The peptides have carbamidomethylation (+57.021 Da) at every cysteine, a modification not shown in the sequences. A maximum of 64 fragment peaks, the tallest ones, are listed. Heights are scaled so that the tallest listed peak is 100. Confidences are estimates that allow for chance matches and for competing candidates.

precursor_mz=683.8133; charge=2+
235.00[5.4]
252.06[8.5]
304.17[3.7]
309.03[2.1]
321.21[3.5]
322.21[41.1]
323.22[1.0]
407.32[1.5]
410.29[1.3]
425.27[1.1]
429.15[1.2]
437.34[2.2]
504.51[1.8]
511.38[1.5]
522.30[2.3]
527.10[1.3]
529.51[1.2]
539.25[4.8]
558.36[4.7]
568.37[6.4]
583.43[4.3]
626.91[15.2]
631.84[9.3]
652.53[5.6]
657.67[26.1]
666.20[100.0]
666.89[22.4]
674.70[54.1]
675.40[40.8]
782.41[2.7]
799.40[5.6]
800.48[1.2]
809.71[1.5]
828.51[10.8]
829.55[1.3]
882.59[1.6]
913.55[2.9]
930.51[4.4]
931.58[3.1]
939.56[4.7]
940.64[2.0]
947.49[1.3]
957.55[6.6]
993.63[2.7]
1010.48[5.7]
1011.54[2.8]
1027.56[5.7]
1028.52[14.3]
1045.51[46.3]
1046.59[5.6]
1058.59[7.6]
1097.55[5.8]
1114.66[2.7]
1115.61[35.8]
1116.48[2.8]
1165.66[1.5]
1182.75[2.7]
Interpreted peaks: 252.06: b2, 304.17: y2-H2O, 322.21: y2, 410.29: b4, 437.34: y3, 522.30: b5-NH3, 539.25: b5, 558.36: y9++, 568.37: y4, 626.91: y10++, 674.70: prec-H2O++, 782.41: b7-NH3, 799.40: b7, 800.48: b7 M+1, 828.51: y6, 829.55: y6 M+1, 913.55: b8-NH3, 930.51: b8, 931.58: b8 M+1, 939.56: y7-H2O, 940.64: y7-H2O M+1, 957.55: y7, 1027.56: b9-H2O, 1028.52: b9-NH3, 1045.51: b9, 1046.59: b9 M+1, 1058.59: y8, 1097.55: y9-H2O, 1115.61: y9, 1116.48: y9 M+1
Possible identities:
- NHGTEFLMDHR(+10.01) | near certain, 99%
Mods: a heavy SILAC label on R11
Share of listed intensity explained: 55%
Protein match: Asparagine--tRNA ligase (asnS, A6QH05)
Location: 107-117
Observed mass: 1365.612 Da

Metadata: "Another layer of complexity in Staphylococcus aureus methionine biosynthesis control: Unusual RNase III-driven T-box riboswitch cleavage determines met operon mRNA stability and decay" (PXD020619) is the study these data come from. Sampled organism(s): Staphylococcus aureus subsp. aureus str. Newman. The sample: strain: Newman; material: cells; medium: chemically defined medium without methionine; treatment: methionine addition after methionine deprivation; dose: 10 mM methionine. The enzyme used for digestion was trypsin. Fragment tolerance: 0.5 m/z.